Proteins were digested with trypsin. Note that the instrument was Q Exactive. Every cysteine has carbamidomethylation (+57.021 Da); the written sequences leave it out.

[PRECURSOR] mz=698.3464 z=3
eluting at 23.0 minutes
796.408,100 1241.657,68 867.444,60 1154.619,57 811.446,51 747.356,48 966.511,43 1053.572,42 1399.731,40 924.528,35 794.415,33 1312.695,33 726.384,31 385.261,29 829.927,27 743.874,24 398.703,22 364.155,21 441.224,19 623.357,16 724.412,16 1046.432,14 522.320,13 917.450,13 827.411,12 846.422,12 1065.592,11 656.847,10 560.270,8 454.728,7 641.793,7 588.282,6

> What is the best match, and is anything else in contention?
AYEAATSSASTELSTTHPIR (prob. 99%)

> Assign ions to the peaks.
1241.657: y11
1154.619: y10
811.446: y7
1053.572: y9
1399.731: y13
924.528: y8
794.415: y15 2+
1312.695: y12
385.261: y3
829.927: y16 2+
743.874: y14 2+
364.155: b3
623.357: y5
724.412: y6
522.320: y4
656.847: y12 2+

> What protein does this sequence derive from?
14-3-3-like protein GF14 omicron (GRF11, Q9S9Z8), residues 152 to 171 (not unique: other genes encoding it, 3).

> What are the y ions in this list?
y3, y4, y5, y6, y7, y8, y9, y10, y11, y12, y13, y14, y15 and y16.

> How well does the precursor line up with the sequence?
Using the theoretical m/z of 698.3430, one obtains an error of +4.8 ppm.

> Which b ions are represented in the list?
b3.